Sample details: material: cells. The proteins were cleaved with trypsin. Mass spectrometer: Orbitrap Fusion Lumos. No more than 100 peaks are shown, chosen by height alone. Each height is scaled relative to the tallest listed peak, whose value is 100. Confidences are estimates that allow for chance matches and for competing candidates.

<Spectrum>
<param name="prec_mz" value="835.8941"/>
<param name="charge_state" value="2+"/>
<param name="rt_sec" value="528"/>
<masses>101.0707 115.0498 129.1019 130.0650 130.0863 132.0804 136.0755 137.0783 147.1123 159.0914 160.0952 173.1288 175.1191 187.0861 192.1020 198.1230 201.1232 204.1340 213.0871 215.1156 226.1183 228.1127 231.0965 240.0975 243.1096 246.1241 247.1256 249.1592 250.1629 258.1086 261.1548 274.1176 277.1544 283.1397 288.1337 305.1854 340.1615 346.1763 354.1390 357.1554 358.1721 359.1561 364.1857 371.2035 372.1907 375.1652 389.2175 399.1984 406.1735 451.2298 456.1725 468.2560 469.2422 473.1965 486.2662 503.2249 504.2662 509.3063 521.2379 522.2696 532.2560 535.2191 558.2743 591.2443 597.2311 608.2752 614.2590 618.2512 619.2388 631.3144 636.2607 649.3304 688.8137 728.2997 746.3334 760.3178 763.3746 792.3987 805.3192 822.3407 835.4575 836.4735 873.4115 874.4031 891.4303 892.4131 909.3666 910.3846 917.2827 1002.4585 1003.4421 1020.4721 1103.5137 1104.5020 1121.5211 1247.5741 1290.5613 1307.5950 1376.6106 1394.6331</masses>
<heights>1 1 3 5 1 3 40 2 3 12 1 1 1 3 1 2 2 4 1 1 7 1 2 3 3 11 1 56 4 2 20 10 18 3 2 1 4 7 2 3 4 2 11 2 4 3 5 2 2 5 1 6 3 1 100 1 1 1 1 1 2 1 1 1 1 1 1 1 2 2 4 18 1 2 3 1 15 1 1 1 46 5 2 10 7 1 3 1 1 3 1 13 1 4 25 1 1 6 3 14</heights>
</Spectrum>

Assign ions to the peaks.
147.1123 is y1 +K, 204.1340 is y2 +G, 261.1548 is y3 +G, 389.2175 is y4 +Q, 486.2662 is y5 +P, 649.3304 is y6 +Y, 763.3746 is y7 +N, 891.4303 is y8 +Q, 1020.4721 is y9 +E, 1121.5211 is y10 +T, 1307.5950 is y11 +W, 1394.6331 is y12 +S, 277.1544 is b2 +YI, 364.1857 is b3 +S, 129.1019 is y1-18, 130.0863 is y1-17, 371.2035 is y4-18, 372.1907 is y4-17, 469.2422 is y5-17, 874.4031 is y8-17, 1002.4585 is y9-18, 1003.4421 is y9-17, 1103.5137 is y10-18, 1104.5020 is y10-17, 1290.5613 is y11-17, 1376.6106 is y12-18, 688.8137 is y12-18^2+, 346.1763 is b3-18, 532.2560 is b4-18, 249.1592 is a2, 115.0498 is int GG, 173.1288 is int IS-28, 198.1230 is int PQ-28, 201.1232 is int IS, 213.0871 is int TE-18, 215.1156 is int QN-28, 226.1183 is int PQ, 231.0965 is int TE, 240.0975 is int EQ-18, 243.1096 is int QN, 246.1241 is int SW-28, 258.1086 is int EQ, 274.1176 is int SW, 283.1397 is int PQG, 288.1337 is int WT, 340.1615 is int PQGG, 357.1554 is int SWT-18, 359.1561 is int TEQ, 375.1652 is int SWT, 406.1735 is int QNY, 473.1965 is int TEQN, 503.2249 is int QNYP, 101.0707 is imm. Q, 136.0755 is imm. Y, 159.0914 is imm. W, 137.0783 is imm. Y 13C, 160.0952 is imm. W 13C, 247.1256 is int SW-28 13C, 250.1629 is a2 13C

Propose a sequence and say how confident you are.
YISWTEQNYPQGGK - 0.99

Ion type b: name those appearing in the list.
b2 and b3.

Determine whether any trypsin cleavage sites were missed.
There are none.

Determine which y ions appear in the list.
y1, y2, y3, y4, y5, y6, y7, y8, y9, y10, y11 and y12.